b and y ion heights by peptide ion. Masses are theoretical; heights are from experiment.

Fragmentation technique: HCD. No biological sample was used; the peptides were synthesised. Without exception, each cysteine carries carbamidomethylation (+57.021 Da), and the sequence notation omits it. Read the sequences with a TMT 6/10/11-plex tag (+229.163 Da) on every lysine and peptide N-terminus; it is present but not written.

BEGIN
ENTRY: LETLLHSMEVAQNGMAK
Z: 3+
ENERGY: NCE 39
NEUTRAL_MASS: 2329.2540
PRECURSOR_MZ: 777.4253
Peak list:
343.254=5.0 (b1+)
376.276=41.0 (y1+)
447.313=48.0 (y2+)
468.789=66.0 (b6++)
472.297=11.0 (b2+)
512.305=100.0 (b7++)
573.345=25.0 (b3+)
577.826=15.0 (b8++)
578.353=20.0 (y3+)
635.375=45.0 (y4+)
642.347=98.0 (b9++)
686.429=65.0 (b4+)
691.881=20.0 (b10++)
727.400=9.0 (b11++)
749.418=36.0 (y5+)
766.382=2.0 (y12++)
791.429=2.0 (b12++)
799.513=93.0 (b5+)
877.476=19.0 (y6+)
936.572=8.0 (b6+)
948.513=25.0 (y7+)
1023.604=3.0 (b7+)
1047.582=7.0 (y8+)
1176.624=4.0 (y9+)
1283.687=3.0 (b9+)
1307.665=2.0 (y10+)
1382.755=1.0 (b10+)
1394.697=2.0 (y11+)
END

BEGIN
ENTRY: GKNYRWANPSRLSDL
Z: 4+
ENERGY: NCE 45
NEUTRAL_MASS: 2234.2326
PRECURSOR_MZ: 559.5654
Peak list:
132.102=35.4 (y1+)
247.129=23.1 (y2+)
287.192=10.8 (b1+)
322.728=15.4 (b2++)
359.891=32.3 (b5+++)
379.750=78.5 (b3++)
445.596=15.4 (b7+++)
461.282=52.3 (b4++)
483.610=100.0 (b8+++)
515.961=10.8 (b9+++)
544.972=36.9 (b10+++)
603.346=16.9 (y5+)
650.357=26.1 (y14+++)
667.890=7.7 (b7++)
690.378=21.5 (y6+)
724.912=40.0 (b8++)
787.431=63.1 (y7+)
816.954=9.2 (b10++)
901.474=15.4 (y8+)
972.511=16.9 (y9+)
1158.590=12.3 (y10+)
END

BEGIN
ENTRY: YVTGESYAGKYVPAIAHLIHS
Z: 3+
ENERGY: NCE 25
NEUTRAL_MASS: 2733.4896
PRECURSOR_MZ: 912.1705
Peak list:
243.109=100.0 (y2+)
888.982=100.0 (b12++)
1246.701=50.0 (b19++)
END